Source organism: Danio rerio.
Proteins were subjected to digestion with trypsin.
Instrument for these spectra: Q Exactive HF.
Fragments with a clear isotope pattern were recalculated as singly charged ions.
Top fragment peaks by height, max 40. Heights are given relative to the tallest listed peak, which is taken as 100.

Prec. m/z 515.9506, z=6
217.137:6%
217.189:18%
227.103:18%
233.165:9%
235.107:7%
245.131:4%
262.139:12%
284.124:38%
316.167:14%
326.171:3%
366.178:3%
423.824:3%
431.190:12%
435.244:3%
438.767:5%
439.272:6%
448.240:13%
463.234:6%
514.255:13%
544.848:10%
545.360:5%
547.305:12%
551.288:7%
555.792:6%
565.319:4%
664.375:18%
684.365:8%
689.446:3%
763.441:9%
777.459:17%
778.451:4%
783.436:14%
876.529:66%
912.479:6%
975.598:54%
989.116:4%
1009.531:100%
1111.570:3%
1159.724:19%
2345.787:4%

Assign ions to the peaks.
| m/z | ion |
|---|---|
| 262.14 | y2 |
| 448.24 | y4 |
| 547.31 | y5 |
| 684.37 | y6 |
| 783.44 | y7 |
| 912.48 | y8 |
| 1009.53 | y9 |
| 555.79 | y10²⁺ |
| 514.26 | y14³⁺ |
| 664.38 | b6 |
| 777.46 | b7 |
| 876.53 | b8 |
| 438.77 | b8²⁺ |
| 975.60 | b9 |
| 544.85 | b10²⁺ |
| 1159.72 | b11 |
| 217.14 | int. ML-CO |
| 227.10 | int. PE |
| 245.13 | int. ML |
| 284.12 | int. PAD |
| 316.17 | int. IAM |
| 326.17 | int. PEV |
| 366.18 | int. EVH |
| 431.19 | int. FPAD |
| 463.23 | int. AMLF |

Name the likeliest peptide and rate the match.
ILSHNVIVVIAMLFPADFTPEVHVSVDK (0.99)

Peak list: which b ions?
b6, b7, b8, b9, b10 and b11.

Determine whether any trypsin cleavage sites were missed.
Count: 0.